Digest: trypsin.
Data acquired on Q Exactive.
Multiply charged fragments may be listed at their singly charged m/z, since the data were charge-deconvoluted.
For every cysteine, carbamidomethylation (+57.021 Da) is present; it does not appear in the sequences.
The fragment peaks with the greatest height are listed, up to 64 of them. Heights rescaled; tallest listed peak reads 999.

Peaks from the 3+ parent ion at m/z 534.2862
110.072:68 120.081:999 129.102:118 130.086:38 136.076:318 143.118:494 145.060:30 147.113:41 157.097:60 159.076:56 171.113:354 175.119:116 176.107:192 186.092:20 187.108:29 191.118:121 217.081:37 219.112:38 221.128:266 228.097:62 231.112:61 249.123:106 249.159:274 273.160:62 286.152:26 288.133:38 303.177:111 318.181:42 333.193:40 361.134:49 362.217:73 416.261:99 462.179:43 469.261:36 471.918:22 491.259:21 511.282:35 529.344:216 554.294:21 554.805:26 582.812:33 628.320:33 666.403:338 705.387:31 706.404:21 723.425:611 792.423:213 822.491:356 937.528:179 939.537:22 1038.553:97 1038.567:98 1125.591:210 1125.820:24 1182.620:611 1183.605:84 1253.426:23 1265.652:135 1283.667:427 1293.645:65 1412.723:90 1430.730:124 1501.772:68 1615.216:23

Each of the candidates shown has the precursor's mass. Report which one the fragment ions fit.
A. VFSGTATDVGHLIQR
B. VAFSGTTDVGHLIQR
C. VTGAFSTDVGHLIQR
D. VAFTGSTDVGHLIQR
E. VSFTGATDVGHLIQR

Best fit: D

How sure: 0.99
Peak labels: 120.081 is imm. F, 1182.620 is y11, 723.425 is y6, 143.118 is a2, 1283.667 is y12, 822.491 is y7, 171.113 is b2, 666.403 is y5, 221.128 is int. FT-CO, 529.344 is y4, 1125.591 is y10, 937.528 is y8, 1265.652 is y12-H2O, 1430.730 is y13, 191.118 is int. AF-CO, 129.102 is int. VG-CO, 175.119 is y1, 303.177 is y2, 249.123 is int. FT, 416.261 is y3, 1038.567 is y9, 1412.723 is y13-H2O, 362.217 is y6++, 1501.772 is y14, 110.072 is imm. H, 231.112 is int. FT-H2O, 157.097 is int. VG, 159.076 is int. TG, 361.134 is int. GSTD, 318.181 is b3, 219.112 is int. AF, 217.081 is int. TD, 469.261 is y8++, 582.812 is y11-H2O++, 145.060 is int. GS, 286.152 is y2-NH3, 554.294 is y10-H2O++, 706.404 is y6-NH3